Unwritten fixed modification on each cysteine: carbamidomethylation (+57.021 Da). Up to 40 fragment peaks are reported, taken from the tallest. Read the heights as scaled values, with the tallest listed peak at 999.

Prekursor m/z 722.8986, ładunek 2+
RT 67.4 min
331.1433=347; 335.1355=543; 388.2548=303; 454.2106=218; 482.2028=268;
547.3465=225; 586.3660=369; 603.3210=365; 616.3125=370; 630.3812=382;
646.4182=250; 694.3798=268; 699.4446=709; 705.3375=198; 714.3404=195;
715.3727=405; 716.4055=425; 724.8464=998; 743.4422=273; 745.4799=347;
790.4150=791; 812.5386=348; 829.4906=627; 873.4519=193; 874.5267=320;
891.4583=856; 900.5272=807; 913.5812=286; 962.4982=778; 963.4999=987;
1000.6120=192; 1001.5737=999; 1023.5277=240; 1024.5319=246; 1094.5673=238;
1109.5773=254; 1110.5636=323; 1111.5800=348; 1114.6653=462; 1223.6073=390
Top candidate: IGCITALINSNLR
Confidence: near certain
Mods: only the fixed ones
Formula: C61H109N19O19S
Monoisotopic mass: 1443.7868 Da
Mass error: -2.9 ppm
Explained intensity: 26%
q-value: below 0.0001
Observed mass: 1443.783 Da
Marked peaks: 331.1433: b3 | 603.3210: y5 | 616.3125: b6 | 716.4055: y6 | 829.4906: y7 | 900.5272: y8 | 1001.5737: y9 | 1114.6653: y10

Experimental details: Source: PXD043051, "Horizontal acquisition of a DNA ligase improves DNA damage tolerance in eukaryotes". The sample under study is from Adineta vaga. Sample details: material: whole animal soluble protein extract. Peptides were produced with trypsin as the protease. MS used: timsTOF Pro.